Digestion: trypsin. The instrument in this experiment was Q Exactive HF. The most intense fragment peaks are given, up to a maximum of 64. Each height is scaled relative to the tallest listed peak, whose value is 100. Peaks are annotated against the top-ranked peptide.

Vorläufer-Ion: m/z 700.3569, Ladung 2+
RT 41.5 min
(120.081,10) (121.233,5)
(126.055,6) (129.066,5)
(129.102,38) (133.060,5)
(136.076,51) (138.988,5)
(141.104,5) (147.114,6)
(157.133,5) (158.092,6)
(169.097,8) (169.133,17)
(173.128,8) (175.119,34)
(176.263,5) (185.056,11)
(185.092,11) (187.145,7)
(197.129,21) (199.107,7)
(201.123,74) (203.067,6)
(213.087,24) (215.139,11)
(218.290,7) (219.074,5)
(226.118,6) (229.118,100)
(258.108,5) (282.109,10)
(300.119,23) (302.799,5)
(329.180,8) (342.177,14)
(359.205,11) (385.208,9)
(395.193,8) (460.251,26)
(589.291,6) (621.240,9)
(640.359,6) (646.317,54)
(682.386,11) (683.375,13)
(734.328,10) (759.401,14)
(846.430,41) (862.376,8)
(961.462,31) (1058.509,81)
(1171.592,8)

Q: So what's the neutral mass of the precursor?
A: 1398.699 Da, where the mass equals 2 times (m/z − 1.00728).

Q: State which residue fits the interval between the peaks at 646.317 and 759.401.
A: Gap of 113.084 observed, consistent with residue mass 113.084 for leucine or isoleucine (L/I).

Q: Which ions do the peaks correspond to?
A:
175.12: y1 +R
359.21: y3 +PS
460.25: y4 +T
589.29: y5 +E
646.32: y6 +G
759.40: y7 +L
846.43: y8 +S
961.46: y9 +D
1058.51: y10 +P
1171.59: y11 +L
229.12: b2 +VE
158.09: y1-NH3
342.18: y3-NH3
201.12: a2
185.06: internal DS-H2O
185.09: internal PS
199.11: internal TP
203.07: internal DS
213.09: internal PD
282.11: internal PDS-H2O
300.12: internal PDS

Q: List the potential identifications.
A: VELPDSLGETPSR, confident

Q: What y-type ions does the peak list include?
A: y1, y3, y4, y5, y6, y7, y8, y9, y10 and y11.

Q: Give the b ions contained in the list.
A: b2.